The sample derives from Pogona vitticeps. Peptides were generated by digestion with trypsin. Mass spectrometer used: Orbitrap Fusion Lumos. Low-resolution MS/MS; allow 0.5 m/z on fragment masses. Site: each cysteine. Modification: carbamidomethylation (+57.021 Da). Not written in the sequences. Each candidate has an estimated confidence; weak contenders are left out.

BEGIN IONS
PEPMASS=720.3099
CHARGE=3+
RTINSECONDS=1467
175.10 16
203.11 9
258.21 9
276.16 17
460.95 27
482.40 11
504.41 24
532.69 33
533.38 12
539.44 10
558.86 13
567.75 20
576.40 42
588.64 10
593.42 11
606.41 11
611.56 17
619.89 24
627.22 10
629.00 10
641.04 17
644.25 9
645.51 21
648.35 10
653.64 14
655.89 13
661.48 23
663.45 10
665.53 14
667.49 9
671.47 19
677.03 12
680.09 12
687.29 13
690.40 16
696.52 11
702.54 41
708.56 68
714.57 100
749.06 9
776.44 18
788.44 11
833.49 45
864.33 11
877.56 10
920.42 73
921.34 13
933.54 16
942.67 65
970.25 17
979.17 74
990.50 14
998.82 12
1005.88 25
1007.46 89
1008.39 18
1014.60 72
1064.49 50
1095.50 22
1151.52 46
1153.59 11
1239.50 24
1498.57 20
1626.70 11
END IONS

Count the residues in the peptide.
The peptide is 21 residues long.

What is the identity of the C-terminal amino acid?
Lysine, written K.

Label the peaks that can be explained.
714.57 (prec-18^3) | 1007.46 (y9) | 979.17 (y19^2) | 920.42 (y8) | 1014.60 (y20^2) | 942.67 (b19^2) | 1064.49 (y10) | 1151.52 (y11) | 833.49 (y7) | 576.40 (y11^2) | 532.69 (y10^2) | 1239.50 (b13) | 619.89 (y12^2) | 504.41 (y9^2) | 661.48 (y5) | 1095.50 (b11) | 1498.57 (b16) | 776.44 (y6) | 276.16 (y2) | 690.40 (b6) | 933.54 (b19-18^2) | 175.10 (a2) | 990.50 (y9-17 or b10-18) | 533.38 (y4) | 677.03 (y20^3) | 1626.70 (b17) | 864.33 (b8) | 539.44 (b11-18^2) | 648.35 (y13^2) | 644.25 (y5-17) | 203.11 (b2) | 258.21 (y2-18 or y4-18^2)

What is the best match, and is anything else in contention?
1. MASERDSSGSSGSSGDQKEEK (99%)

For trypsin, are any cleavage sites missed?
2 altogether: after R5 and K18.

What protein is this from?
Stress-70 protein, mitochondrial (HSPA9, A0A6J0TP95), residues 649 to 669.